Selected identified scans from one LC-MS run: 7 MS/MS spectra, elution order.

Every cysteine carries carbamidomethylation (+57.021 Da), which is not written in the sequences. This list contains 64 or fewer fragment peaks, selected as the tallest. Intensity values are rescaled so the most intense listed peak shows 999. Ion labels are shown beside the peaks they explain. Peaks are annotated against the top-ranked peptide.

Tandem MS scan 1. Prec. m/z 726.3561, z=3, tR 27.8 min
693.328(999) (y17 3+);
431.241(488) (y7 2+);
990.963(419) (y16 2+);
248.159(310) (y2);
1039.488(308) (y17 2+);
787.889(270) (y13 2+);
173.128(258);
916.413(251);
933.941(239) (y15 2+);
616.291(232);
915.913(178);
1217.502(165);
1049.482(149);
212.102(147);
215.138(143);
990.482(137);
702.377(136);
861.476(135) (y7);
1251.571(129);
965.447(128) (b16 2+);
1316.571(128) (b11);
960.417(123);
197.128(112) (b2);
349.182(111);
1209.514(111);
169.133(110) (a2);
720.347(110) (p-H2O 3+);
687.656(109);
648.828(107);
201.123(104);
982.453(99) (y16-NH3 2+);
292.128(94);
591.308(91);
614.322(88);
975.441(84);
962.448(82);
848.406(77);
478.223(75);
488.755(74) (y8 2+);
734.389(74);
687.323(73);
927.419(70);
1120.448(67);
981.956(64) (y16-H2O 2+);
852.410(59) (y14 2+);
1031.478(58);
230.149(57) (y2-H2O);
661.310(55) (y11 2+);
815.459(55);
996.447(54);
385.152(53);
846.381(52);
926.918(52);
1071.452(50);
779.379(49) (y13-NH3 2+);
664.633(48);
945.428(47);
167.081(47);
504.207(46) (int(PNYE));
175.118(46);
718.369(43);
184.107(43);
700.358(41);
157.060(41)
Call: VPNYEPRETDDTRQVETK
Probability correct: 99%
Lower-ranked matches: n/a
Chemical formula: C91H145N27O35
Bonds covered: 9 of 17

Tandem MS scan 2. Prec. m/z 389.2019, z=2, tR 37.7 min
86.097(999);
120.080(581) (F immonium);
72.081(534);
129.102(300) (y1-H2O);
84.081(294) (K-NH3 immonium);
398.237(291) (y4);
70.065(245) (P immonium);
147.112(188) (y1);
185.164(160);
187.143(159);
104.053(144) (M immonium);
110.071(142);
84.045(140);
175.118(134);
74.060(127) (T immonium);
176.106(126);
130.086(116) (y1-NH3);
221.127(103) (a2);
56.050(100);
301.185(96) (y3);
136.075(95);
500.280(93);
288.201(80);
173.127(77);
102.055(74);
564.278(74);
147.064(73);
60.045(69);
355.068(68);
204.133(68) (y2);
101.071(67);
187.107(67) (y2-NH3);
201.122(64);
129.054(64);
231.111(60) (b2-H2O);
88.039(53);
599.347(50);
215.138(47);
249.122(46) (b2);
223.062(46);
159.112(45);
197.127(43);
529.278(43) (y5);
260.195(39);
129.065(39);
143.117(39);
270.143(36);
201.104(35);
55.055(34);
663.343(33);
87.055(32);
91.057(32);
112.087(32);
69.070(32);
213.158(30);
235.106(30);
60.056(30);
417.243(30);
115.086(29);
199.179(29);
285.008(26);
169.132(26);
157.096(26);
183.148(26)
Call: FTMPPGK
Probability correct: 99%
Lower-ranked matches: n/a
Chemical formula: C36H56N8O9S
Bonds covered: 5 of 6

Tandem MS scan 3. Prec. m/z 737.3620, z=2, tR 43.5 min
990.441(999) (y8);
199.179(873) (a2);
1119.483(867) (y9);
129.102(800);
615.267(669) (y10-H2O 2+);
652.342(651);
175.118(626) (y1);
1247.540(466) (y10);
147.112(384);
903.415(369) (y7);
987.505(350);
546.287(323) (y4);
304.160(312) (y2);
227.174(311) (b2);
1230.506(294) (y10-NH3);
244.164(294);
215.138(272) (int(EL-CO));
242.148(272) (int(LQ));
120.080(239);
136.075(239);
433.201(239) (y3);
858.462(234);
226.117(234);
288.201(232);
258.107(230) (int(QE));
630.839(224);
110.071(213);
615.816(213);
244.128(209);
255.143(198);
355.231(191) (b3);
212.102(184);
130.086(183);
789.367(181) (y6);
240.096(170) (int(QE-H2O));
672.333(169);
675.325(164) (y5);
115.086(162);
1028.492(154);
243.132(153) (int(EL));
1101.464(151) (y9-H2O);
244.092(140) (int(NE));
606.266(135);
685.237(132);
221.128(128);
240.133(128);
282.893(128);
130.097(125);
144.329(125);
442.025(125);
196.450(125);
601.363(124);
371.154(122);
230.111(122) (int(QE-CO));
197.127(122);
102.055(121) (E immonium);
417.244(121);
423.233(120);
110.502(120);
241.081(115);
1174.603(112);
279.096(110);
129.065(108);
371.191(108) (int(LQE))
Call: LLQESNNELEER
Probability correct: 99%
Lower-ranked matches: n/a
Chemical formula: C60H100N18O25
Bonds covered: 10 of 11

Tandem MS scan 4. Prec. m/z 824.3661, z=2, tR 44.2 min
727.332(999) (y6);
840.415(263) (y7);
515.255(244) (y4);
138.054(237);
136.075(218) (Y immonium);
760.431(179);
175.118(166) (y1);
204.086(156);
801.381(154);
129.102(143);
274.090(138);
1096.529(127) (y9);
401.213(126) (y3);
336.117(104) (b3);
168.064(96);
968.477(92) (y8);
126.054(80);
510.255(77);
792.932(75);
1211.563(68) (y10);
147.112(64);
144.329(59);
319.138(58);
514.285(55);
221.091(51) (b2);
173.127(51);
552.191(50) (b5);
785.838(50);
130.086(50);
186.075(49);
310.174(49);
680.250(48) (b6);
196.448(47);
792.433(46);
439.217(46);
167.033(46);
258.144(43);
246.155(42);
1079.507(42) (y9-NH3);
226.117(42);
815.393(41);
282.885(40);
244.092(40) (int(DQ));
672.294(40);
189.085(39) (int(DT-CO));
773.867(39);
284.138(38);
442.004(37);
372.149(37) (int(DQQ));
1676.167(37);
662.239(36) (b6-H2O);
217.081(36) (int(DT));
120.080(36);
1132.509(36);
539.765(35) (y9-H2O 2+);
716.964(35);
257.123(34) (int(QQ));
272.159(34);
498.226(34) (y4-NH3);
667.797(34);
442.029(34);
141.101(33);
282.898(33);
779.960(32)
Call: YGDTDQQLPDNPER
Probability correct: 99%
Lower-ranked matches: n/a
Chemical formula: C68H102N20O28
Bonds covered: 10 of 13

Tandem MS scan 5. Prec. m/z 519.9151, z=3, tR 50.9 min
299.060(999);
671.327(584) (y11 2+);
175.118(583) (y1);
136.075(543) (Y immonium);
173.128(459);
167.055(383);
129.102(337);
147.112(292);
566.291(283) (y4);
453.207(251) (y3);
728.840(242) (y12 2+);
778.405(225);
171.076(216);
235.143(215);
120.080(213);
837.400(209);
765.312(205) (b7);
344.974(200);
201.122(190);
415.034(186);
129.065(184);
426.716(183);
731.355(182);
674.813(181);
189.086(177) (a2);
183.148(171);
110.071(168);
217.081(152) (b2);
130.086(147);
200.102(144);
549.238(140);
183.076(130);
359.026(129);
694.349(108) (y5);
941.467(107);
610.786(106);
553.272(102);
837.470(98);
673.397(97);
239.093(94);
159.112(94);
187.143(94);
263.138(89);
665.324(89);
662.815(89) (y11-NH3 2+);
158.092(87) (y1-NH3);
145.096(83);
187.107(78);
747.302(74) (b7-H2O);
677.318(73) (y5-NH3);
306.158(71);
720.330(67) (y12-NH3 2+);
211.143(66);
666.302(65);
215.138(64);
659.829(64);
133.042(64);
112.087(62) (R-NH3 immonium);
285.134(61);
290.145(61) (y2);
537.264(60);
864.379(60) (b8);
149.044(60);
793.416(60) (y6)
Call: TDGGRYDVQLYDR
Probability correct: 99%
Lower-ranked matches: n/a
Chemical formula: C66H100N20O24
Bonds covered: 8 of 12

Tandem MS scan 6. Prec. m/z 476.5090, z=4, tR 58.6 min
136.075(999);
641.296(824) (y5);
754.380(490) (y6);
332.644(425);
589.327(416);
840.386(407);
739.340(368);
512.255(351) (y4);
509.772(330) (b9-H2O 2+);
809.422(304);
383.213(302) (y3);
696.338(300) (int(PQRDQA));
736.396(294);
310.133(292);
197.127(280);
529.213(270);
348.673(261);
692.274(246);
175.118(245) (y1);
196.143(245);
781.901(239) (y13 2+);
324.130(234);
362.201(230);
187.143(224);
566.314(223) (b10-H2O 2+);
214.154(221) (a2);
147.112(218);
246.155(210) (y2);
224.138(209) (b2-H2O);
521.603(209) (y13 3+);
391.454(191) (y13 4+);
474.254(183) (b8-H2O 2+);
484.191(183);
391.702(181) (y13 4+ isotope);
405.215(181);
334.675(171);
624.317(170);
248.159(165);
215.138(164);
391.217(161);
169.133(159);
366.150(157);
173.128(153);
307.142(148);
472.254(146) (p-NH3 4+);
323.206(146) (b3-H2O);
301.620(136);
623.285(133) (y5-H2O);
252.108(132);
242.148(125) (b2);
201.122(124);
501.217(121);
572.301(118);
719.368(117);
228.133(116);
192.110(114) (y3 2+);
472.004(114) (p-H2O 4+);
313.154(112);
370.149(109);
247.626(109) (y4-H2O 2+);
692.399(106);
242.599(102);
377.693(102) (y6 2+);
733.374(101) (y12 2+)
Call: QLVPQRDQALIEEHAR
Probability correct: 99%
Lower-ranked matches: n/a
Chemical formula: C81H135N27O26
Bonds covered: 9 of 15

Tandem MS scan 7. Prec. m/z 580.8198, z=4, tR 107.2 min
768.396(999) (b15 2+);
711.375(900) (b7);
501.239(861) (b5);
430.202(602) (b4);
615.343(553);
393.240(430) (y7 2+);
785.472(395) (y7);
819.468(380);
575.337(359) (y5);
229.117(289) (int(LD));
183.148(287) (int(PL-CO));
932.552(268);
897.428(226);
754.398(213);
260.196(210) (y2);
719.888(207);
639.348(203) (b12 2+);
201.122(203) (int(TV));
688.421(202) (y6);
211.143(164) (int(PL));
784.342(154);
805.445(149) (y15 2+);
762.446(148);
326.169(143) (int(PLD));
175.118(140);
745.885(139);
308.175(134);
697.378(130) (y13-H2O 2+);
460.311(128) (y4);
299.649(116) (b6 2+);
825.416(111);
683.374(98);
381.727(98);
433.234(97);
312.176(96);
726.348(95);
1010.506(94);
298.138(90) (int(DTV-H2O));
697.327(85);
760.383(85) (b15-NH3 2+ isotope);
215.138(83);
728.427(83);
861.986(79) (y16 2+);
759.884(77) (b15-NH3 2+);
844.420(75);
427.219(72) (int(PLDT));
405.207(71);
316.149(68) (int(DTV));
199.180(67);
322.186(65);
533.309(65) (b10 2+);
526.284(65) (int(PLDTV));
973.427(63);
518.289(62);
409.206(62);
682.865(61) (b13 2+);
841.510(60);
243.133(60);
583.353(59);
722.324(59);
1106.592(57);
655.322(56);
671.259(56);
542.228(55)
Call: RSADAPLVVRPDSGNPLDTVLK
Probability correct: 99%
Lower-ranked matches: n/a
Chemical formula: C100H170N30O33
Bonds covered: 12 of 21

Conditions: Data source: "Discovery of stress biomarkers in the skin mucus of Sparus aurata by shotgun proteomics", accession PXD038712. The analysed material came from Sparus aurata. Conditions of this sample: material: skin mucus; treatment: hypoxia. Digestion was done with trypsin. MS instrument: Q Exactive.